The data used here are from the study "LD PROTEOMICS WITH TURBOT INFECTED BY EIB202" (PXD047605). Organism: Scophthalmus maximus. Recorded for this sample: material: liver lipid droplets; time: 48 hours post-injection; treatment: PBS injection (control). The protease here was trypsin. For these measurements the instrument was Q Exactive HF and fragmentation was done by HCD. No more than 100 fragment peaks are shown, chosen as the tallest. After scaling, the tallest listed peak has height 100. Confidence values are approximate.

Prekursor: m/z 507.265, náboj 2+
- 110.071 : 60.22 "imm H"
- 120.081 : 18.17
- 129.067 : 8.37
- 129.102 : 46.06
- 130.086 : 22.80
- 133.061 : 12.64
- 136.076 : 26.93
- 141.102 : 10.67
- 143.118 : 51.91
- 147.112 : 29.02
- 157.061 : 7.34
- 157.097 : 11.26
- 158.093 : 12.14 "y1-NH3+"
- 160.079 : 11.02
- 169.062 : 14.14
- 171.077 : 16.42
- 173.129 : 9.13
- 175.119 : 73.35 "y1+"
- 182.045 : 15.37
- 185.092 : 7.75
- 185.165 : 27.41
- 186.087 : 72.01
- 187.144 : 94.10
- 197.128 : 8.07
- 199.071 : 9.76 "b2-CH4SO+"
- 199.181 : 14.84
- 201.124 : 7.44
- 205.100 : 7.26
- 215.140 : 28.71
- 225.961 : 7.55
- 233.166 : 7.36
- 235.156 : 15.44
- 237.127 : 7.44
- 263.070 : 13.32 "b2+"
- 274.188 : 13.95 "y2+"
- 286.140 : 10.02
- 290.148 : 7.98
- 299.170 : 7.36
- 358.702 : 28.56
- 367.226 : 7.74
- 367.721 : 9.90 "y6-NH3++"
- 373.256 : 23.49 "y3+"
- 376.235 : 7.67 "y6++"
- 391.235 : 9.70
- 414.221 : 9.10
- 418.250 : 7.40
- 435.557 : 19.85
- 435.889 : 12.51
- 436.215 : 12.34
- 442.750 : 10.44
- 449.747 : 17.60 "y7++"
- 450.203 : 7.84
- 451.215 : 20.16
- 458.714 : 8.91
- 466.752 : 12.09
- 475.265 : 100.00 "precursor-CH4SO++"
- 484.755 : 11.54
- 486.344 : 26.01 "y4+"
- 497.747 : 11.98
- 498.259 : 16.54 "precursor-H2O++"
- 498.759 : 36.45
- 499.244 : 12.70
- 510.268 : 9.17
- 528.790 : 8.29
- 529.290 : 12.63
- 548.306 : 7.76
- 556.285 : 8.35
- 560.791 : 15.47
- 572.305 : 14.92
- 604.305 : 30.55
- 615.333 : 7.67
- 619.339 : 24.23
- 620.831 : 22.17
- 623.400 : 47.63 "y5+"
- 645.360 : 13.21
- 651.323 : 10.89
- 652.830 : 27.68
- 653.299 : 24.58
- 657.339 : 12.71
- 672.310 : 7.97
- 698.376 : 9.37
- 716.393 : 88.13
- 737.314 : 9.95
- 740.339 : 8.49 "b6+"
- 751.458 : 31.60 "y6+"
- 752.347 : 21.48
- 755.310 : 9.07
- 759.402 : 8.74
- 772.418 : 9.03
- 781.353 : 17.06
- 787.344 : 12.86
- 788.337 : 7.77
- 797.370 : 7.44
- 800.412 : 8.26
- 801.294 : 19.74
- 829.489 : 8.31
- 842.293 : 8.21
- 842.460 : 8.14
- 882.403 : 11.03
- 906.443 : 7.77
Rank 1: DM(ox)QHLVVR, probability 99%
Formula: C42H72N14O13S
Calculated mass: 1012.5124 Da
Share of listed intensity explained: 25%
Probably mixed in: ANLPAGAATTK (2+), giving y1+ 147.112, b2+ 186.087, b3+ 299.170, y6+ 548.306, y7+ 619.339, y8+ 716.393